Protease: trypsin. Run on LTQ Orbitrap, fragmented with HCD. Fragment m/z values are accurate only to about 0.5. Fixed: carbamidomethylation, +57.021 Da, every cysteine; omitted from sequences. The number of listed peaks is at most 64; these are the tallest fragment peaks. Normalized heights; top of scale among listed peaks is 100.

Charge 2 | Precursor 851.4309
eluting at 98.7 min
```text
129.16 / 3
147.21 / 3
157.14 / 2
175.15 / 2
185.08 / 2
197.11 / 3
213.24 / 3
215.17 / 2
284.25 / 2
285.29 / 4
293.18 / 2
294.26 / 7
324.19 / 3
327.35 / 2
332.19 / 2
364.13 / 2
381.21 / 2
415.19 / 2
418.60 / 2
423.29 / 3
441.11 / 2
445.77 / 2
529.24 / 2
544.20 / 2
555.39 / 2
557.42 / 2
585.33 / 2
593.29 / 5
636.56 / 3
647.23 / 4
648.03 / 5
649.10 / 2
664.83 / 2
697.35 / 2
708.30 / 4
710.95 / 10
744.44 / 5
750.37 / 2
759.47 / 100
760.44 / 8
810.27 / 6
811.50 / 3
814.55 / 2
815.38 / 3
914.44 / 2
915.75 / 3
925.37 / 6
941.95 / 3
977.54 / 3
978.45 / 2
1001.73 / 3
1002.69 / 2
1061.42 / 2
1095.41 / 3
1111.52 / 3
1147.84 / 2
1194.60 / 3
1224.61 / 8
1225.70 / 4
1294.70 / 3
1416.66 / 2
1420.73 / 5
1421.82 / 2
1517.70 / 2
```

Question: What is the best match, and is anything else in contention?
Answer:
  LAPPEGCGVLDGLEFK - 0.99

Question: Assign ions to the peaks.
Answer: 759.47 y14(2+); 710.95 y13(2+); 294.26 y2; 1420.73 y13; 593.29 y5; 708.30 y6; 147.21 y1; 977.54 y9; 129.16 y1-H2O; 1194.60 y11; 423.29 y3; 978.45 y9 isotope; 185.08 b2; 697.35 a7; 157.14 a2; 1517.70 y14; 1421.82 y13 isotope

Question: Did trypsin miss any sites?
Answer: None.

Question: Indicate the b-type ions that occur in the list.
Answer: b2.